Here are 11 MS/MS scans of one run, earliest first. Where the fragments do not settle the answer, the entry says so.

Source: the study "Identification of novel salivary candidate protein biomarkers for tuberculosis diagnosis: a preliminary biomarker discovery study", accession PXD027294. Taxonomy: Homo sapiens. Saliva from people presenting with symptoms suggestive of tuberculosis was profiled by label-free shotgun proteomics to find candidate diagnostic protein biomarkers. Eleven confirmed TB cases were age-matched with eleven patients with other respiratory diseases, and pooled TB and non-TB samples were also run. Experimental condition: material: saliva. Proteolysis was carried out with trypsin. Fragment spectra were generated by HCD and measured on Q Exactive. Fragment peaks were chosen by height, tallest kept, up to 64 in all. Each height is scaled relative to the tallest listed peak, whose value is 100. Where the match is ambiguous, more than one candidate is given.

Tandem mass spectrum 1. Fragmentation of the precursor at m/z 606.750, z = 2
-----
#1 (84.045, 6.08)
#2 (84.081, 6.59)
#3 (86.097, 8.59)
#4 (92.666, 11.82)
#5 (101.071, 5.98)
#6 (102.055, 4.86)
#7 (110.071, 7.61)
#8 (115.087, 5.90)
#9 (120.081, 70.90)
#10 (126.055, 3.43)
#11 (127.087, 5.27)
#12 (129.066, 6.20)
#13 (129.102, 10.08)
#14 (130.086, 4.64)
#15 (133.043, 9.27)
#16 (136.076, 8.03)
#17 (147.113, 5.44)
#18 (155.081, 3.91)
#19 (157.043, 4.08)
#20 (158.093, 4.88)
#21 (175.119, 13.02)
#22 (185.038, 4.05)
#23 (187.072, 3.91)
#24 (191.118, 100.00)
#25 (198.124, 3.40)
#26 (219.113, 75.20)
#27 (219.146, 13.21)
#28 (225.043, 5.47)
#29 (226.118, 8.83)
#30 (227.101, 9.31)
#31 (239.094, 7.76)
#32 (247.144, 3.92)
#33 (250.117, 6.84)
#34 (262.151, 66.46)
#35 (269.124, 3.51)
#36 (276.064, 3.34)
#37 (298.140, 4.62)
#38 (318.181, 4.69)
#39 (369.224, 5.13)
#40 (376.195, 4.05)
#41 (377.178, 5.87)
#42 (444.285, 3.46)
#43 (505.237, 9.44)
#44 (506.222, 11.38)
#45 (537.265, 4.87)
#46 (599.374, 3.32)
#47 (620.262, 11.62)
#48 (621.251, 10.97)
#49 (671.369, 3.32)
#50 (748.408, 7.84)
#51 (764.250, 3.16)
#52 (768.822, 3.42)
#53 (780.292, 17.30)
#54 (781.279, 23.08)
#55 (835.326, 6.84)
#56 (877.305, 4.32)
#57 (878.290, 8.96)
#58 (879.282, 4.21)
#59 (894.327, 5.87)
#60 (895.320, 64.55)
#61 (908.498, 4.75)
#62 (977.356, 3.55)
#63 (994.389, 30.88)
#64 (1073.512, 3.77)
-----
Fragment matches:
175.119 → y1 +R
262.151 → y2 +S
377.178 → y3 +N[Deamidated]
506.222 → y4 +E
621.251 → y5 +D
781.279 → y6 +C[Carbamidomethyl]
895.320 → y7 +N
994.389 → y8 +V
219.113 → b2 +AF
318.181 → b3 +V
158.093 → y1-NH3
764.250 → y6-NH3
877.305 → y7-H2O
878.290 → y7-NH3
977.356 → y8-NH3
191.118 → a2
247.144 → internal FV
276.064 → internal C[Carbamidomethyl]D
84.045 → immonium E-H2O
102.055 → immonium E
120.081 → immonium F
133.043 → immonium C(cam)
Sequence: AFVNC[Carbamidomethyl]DEN[Deamidated]SR
Posterior probability: 98%

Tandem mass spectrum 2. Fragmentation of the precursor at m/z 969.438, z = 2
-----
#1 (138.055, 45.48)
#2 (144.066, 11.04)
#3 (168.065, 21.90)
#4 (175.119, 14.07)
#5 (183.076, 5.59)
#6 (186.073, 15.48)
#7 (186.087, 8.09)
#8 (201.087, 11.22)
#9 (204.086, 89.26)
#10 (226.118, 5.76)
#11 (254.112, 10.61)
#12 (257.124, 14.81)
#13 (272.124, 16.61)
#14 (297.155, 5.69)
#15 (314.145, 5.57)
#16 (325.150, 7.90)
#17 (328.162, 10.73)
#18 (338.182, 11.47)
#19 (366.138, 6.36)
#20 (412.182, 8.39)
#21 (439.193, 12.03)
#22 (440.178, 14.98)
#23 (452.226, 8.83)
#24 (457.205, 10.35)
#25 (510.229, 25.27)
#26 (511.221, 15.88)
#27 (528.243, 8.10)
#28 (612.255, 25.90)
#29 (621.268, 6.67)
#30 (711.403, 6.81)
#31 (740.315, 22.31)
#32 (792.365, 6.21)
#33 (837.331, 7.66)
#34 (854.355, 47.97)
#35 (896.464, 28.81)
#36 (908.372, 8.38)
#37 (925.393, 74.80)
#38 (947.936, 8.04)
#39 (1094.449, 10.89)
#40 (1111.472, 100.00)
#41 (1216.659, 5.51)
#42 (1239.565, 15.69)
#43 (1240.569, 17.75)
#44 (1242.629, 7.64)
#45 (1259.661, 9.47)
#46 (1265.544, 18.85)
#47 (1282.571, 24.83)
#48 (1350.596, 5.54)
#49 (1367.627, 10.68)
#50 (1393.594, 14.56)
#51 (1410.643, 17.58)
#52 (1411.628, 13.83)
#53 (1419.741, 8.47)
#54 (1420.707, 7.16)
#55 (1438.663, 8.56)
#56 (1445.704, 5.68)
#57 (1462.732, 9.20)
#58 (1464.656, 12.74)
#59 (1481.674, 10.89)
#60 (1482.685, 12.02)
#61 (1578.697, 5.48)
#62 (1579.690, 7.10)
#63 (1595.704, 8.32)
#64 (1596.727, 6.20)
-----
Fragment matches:
175.119 → y1 +R
338.182 → y2 +Y
452.226 → y3 +N
612.255 → y4 +C[Carbamidomethyl]
740.315 → y5 +Q
854.355 → y6 +N
925.393 → y7 +A
1111.472 → y8 +W
1282.571 → y9 +K[Carbamyl]
1410.643 → y10 +Q
1481.674 → y11 +A
1595.704 → y12 +N
201.087 → b2 +EA
272.124 → b3 +A
457.205 → b5 +AN
528.243 → b6 +A
837.331 → y6-NH3
908.372 → y7-NH3
1094.449 → y8-NH3
1265.544 → y9-NH3
1393.594 → y10-NH3
1464.656 → y11-NH3
1578.697 → y12-NH3
183.076 → b2-H2O
254.112 → b3-H2O
325.150 → b4-H2O
439.193 → b5-H2O
440.178 → b5-NH3
510.229 → b6-H2O
186.087 → internal AN
257.124 → internal AAN
314.145 → internal NAQ
328.162 → internal AAAN
1482.685 → y11 isotope
1579.690 → y12-NH3 isotope
Sequence: EAAANAQK[Carbamyl]WANQC[Carbamidomethyl]NYR
Posterior probability: 90%

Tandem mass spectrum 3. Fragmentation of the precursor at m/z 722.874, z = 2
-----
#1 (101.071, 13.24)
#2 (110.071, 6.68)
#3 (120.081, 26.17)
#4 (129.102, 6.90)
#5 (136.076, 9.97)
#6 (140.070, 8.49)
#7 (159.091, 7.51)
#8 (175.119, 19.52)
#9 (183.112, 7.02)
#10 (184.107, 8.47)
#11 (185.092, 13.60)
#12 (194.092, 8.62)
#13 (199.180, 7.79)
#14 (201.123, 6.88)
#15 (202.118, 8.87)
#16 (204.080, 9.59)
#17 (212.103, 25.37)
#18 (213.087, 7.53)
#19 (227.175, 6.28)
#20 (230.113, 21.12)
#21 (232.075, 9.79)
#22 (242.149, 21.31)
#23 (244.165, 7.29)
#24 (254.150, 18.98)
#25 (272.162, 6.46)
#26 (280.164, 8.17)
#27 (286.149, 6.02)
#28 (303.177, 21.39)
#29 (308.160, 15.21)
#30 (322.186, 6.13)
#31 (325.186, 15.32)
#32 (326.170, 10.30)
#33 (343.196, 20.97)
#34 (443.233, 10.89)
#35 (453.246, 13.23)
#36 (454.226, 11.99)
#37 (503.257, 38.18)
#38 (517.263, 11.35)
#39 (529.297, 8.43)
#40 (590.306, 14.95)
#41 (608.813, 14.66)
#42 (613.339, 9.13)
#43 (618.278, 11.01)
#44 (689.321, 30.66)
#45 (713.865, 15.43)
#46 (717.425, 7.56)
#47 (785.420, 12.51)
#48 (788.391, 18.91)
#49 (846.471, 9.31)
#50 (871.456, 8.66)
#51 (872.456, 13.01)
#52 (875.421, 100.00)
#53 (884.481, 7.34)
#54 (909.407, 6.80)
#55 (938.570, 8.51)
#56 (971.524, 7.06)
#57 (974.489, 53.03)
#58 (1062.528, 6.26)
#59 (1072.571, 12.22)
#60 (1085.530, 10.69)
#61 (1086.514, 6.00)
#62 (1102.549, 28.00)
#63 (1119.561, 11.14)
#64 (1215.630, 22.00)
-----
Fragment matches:
175.119 → y1 +R
303.177 → y2 +Q
503.257 → y4 +AE
618.278 → y5 +D
689.321 → y6 +A
788.391 → y7 +V
875.421 → y8 +S
974.489 → y9 +V
1102.549 → y10 +Q
1215.630 → y11 +L
230.113 → b2 +QT
343.196 → b3 +L
286.149 → y2-NH3
1085.530 → y10-NH3
212.103 → b2-H2O
213.087 → b2-NH3
325.186 → b3-H2O
326.170 → b3-NH3
453.246 → b4-H2O
454.226 → b4-NH3
101.071 → a1
202.118 → a2
713.865 → prec-H2O 2+
242.149 → internal LQ
Sequence: QTLQVSVADAEQR
Posterior probability: 99%

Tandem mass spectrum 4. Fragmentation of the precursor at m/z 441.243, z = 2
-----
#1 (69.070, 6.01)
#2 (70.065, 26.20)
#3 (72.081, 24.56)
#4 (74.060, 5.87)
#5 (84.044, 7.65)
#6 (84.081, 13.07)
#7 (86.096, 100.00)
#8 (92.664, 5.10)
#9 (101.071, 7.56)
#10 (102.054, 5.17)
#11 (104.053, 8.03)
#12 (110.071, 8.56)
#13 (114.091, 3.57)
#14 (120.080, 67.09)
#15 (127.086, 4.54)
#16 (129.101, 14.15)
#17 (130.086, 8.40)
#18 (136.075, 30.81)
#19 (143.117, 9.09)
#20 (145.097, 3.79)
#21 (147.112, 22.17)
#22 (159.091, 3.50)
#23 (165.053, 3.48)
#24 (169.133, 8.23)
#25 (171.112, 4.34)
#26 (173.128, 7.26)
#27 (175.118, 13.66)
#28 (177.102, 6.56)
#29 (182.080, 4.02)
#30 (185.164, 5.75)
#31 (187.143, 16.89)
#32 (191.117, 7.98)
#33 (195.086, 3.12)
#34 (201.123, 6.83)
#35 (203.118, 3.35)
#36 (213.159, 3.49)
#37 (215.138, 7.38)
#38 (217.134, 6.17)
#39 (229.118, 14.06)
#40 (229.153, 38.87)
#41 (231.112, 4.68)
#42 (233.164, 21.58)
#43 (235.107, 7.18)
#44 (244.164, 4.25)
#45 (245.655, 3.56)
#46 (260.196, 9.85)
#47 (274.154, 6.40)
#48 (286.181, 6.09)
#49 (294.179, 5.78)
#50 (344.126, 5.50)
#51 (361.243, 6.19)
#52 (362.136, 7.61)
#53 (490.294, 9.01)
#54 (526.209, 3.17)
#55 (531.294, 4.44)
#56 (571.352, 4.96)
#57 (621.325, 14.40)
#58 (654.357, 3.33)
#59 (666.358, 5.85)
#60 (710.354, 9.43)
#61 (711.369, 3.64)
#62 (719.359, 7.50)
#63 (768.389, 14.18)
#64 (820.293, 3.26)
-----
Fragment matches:
147.112 → y1 +K
260.196 → y2 +L
361.243 → y3 +T
621.325 → y5 +ME
768.389 → y6 +F
129.101 → y1-H2O
130.086 → y1-NH3
233.164 → a2
344.126 → internal MET-H2O
362.136 → internal MET
74.060 → immonium T
84.044 → immonium E-H2O
84.081 → immonium K-NH3
86.096 → immonium L/I
102.054 → immonium E
104.053 → immonium M
120.080 → immonium F
Sequence: IFMETLK
Posterior probability: 95%

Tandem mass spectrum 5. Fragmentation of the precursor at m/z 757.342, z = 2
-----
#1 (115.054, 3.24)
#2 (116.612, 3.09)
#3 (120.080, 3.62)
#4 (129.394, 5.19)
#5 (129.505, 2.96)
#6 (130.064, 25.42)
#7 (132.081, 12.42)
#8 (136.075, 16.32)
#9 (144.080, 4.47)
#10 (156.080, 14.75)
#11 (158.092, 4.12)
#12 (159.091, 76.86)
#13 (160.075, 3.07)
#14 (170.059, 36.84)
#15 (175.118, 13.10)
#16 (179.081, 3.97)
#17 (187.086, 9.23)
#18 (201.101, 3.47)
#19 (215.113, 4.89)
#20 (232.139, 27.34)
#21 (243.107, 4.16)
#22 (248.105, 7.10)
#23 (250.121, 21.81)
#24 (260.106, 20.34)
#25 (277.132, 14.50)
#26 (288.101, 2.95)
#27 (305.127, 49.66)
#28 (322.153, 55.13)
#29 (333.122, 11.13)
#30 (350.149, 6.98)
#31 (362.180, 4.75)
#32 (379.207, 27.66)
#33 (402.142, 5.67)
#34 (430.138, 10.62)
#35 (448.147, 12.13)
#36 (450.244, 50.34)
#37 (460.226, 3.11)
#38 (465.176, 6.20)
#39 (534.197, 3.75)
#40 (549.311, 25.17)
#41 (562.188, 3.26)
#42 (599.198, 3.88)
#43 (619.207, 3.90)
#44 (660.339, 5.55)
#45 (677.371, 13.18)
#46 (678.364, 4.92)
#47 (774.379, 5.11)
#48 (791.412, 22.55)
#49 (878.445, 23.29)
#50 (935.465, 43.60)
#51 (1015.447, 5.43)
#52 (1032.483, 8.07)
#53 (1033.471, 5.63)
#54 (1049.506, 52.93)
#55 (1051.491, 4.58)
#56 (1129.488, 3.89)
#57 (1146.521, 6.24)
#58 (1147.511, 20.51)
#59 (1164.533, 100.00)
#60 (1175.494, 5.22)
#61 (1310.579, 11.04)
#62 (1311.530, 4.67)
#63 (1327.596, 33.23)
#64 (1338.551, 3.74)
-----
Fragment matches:
175.118 → y1 +R
232.139 → y2 +G
379.207 → y3 +F
450.244 → y4 +A
549.311 → y5 +V
677.371 → y6 +Q
791.412 → y7 +N
878.445 → y8 +S
935.465 → y9 +G
1049.506 → y10 +N
1164.533 → y11 +D
1327.596 → y12 +Y
350.149 → b2 +WY
465.176 → b3 +D
158.092 → y1-NH3
215.113 → y2-NH3
362.180 → y3-NH3
660.339 → y6-NH3
774.379 → y7-NH3
1032.483 → y10-NH3
1146.521 → y11-H2O
1147.511 → y11-NH3
1310.579 → y12-NH3
562.188 → b4-NH3
619.207 → b5-NH3
322.153 → a2
243.107 → internal NQ
120.080 → immonium F
136.075 → immonium Y
159.091 → immonium W
Sequence: WYDNGSNQVAFGR
Posterior probability: 99%

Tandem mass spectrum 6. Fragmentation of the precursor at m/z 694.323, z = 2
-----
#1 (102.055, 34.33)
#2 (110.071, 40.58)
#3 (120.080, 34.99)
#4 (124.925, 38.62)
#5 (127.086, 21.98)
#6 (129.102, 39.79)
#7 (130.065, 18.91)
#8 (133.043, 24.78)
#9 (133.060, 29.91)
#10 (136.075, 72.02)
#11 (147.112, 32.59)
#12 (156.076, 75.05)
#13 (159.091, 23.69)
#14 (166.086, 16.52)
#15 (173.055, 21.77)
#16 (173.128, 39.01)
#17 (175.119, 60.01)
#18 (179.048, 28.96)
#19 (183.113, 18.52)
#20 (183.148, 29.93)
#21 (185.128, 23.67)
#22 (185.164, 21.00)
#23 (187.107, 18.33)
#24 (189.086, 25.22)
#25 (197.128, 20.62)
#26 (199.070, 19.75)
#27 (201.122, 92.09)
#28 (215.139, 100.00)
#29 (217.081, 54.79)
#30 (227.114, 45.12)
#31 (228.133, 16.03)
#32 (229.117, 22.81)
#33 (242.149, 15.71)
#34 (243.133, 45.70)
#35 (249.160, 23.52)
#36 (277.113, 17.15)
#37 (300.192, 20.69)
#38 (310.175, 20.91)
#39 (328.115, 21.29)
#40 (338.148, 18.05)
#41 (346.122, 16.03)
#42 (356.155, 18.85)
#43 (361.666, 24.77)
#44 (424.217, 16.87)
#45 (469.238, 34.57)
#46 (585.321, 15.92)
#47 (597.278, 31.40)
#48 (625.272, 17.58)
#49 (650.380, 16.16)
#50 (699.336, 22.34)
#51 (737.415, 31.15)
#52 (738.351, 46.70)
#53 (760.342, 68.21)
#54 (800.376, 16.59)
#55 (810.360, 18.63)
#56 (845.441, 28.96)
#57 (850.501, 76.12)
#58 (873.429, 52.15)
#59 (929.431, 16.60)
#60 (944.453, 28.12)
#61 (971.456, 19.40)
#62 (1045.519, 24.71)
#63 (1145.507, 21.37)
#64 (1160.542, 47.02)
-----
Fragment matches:
156.076 → y1 +H
227.114 → y2 +A
356.155 → y3 +E
469.238 → y4 +L
929.431 → y8
1145.507 → y10 +SE
243.133 → b2 +LE
338.148 → y3-H2O
215.139 → a2
328.115 → internal ESE-H2O
346.122 → internal ESE
102.055 → immonium E
110.071 → immonium H
Sequence: LESEETMVLEAH
Posterior probability: 99%

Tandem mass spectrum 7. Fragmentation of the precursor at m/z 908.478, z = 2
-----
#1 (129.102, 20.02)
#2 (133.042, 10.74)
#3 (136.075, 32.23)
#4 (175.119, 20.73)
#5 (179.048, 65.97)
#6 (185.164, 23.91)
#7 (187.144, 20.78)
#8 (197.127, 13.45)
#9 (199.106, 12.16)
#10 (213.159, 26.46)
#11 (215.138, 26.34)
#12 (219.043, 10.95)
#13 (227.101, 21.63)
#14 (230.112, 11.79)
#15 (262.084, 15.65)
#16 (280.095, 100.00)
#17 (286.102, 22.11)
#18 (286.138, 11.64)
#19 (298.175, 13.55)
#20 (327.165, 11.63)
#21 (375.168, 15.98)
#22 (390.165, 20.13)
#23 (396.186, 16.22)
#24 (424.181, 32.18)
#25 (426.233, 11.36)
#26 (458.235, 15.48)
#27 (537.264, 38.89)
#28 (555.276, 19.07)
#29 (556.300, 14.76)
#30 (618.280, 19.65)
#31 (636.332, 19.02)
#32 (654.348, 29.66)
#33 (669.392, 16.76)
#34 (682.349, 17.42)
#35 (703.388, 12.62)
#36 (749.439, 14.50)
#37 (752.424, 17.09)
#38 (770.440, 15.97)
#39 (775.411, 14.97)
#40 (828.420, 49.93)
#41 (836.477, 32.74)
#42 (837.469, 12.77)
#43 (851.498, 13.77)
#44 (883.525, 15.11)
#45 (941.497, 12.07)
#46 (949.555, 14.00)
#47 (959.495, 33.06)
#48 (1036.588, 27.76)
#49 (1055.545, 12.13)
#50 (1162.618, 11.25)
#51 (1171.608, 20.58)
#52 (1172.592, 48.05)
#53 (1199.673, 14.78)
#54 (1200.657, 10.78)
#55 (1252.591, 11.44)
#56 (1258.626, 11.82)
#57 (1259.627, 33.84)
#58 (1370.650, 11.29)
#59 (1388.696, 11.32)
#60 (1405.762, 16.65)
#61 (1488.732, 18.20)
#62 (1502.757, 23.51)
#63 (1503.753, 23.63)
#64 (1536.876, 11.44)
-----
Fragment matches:
179.048 → y1 +C[Carbamidomethyl]
280.095 → y2 +T
1162.618 → y10
555.276 → b6
654.348 → b7 +V
1536.876 → b15
262.084 → y2-H2O
375.168 → y3-H2O
424.181 → b5-H2O
537.264 → b6-H2O
636.332 → b7-H2O
1405.762 → b14-H2O
703.388 → b14-H2O 2+
327.165 → internal PTQ
133.042 → immonium C(cam)
Sequence: ESGPALVKPTQTLTLTC[Carbamidomethyl]
Posterior probability: 80%

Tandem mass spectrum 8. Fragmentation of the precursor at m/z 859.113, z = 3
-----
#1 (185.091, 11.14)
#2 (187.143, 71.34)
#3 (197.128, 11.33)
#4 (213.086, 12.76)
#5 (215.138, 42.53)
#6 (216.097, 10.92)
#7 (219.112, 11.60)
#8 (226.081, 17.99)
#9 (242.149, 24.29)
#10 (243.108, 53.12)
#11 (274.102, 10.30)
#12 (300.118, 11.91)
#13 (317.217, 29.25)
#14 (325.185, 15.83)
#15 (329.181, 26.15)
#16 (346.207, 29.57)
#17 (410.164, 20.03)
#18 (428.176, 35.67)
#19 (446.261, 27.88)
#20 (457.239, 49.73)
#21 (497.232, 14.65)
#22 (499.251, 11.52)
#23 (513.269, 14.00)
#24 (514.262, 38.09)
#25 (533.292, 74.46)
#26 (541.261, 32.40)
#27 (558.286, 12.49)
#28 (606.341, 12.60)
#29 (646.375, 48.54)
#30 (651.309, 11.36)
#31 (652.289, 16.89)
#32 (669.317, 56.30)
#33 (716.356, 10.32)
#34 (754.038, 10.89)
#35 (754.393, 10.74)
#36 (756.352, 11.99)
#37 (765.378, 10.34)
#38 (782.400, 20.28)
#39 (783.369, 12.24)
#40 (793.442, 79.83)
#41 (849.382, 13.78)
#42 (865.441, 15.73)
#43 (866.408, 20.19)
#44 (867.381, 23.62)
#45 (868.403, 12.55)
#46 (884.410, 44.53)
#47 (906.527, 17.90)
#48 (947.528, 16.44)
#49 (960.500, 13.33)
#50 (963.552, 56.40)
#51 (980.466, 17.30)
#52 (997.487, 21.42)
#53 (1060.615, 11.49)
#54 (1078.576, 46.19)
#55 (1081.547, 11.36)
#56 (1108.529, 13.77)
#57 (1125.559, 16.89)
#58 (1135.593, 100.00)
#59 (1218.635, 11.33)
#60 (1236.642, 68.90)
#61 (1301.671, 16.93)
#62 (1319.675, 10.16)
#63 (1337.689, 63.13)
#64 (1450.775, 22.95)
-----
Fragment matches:
317.217 → y3 +GLK
446.261 → y4 +E
533.292 → y5 +S
646.375 → y6 +L
793.442 → y7 +F
906.527 → y8 +L
963.552 → y9 +G
1078.576 → y10 +N[Deamidated]
1135.593 → y11 +G
1236.642 → y12 +T
1337.689 → y13 +T
1450.775 → y14 +L
215.138 → b2 +TL
329.181 → b3 +N
457.239 → b4 +Q
669.317 → b6 +PD
756.352 → b7 +S
884.410 → b8 +Q
997.487 → b9 +L
1125.559 → b10 +Q
1218.635 → y12-H2O
1319.675 → y13-H2O
197.128 → b2-H2O
651.309 → b6-H2O
652.289 → b6-NH3
867.381 → b8-NH3
980.466 → b9-NH3
1108.529 → b10-NH3
187.143 → a2
185.091 → internal PD-CO
213.086 → internal PD
216.097 → internal SQ
242.149 → internal QL
243.108 → internal NQ
274.102 → internal TGN[Deamidated]
300.118 → internal PDS
428.176 → internal QPDS
541.261 → internal PDSQL
Sequence: TLNQPDSQLQLTTGN[Deamidated]GLFLSEGLK
Posterior probability: 99%

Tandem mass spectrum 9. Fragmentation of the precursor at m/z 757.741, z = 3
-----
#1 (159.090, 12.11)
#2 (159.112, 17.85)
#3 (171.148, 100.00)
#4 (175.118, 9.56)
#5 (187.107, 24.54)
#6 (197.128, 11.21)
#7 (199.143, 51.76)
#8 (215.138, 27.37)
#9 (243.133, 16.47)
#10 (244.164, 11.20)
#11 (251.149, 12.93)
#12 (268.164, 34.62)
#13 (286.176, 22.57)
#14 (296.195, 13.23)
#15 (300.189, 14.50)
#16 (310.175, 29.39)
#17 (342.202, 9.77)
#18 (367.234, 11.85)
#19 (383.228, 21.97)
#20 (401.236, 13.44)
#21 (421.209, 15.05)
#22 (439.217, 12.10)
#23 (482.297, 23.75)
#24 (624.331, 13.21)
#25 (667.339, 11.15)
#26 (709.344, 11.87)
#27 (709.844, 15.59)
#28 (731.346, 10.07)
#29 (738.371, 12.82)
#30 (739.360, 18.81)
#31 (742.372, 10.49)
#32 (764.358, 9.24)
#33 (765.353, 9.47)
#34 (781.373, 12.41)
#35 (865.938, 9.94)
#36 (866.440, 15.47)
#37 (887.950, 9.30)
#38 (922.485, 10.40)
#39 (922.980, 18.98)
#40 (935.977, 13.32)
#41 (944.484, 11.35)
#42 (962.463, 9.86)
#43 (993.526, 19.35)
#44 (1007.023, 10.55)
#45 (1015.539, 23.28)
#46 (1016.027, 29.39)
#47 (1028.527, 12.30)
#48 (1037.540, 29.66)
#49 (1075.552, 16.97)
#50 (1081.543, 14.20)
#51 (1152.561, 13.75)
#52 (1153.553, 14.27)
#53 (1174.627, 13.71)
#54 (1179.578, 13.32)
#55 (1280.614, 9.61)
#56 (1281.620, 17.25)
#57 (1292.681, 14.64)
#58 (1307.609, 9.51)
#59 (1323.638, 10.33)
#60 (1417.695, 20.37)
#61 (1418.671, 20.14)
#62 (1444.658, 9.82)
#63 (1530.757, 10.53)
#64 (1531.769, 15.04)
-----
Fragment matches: -
Sequence: no confident match

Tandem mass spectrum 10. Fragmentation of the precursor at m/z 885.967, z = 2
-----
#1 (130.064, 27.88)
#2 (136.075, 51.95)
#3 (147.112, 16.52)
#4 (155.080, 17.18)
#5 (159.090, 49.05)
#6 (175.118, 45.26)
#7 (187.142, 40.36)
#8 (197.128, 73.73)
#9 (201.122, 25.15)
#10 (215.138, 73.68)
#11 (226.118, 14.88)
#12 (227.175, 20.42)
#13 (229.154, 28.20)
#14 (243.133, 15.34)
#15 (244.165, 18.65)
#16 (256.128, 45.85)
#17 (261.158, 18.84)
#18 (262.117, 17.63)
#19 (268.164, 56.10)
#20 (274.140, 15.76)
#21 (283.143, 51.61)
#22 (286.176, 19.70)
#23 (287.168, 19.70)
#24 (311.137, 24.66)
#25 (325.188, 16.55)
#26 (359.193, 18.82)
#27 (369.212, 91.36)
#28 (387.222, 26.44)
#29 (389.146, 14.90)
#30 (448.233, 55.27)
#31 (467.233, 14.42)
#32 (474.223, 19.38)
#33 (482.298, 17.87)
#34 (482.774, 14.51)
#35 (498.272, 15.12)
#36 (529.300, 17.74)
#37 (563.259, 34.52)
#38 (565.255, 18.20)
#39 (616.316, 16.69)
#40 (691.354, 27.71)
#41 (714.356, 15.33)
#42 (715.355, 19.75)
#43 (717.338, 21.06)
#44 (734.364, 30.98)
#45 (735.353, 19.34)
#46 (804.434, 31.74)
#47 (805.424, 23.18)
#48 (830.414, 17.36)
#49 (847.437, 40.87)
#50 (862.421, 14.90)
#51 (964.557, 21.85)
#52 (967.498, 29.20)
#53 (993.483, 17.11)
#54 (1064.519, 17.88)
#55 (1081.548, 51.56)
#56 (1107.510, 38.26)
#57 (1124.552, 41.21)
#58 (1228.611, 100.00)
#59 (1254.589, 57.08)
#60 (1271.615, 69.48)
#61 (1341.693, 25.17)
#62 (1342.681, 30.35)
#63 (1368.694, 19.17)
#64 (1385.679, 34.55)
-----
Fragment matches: -
Sequence: no confident match

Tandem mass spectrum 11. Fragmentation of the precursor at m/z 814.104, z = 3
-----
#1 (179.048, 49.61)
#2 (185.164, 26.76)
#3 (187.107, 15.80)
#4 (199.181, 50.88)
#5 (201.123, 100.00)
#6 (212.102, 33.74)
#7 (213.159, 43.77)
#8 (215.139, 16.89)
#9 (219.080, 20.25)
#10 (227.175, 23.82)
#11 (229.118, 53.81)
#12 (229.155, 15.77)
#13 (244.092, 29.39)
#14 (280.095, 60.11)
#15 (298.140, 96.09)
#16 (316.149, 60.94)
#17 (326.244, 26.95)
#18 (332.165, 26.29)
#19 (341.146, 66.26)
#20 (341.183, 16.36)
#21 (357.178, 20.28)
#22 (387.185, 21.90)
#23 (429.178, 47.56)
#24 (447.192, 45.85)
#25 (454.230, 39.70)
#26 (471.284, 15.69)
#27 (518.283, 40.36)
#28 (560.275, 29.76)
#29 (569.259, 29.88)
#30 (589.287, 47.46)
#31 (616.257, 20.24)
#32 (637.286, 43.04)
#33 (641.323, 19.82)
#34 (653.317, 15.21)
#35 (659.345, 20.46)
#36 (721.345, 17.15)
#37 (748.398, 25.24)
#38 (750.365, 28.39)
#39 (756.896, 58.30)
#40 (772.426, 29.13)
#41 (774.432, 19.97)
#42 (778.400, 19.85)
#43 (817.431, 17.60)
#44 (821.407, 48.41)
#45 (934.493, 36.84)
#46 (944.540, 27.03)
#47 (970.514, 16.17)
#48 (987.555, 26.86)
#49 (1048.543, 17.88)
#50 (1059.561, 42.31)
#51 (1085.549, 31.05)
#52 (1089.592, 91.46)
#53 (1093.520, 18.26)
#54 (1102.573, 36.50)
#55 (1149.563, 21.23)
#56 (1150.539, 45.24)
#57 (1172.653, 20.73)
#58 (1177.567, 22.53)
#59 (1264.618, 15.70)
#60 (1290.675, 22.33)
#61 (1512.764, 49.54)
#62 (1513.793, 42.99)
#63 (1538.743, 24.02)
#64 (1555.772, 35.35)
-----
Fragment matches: -
Sequence: no reliable match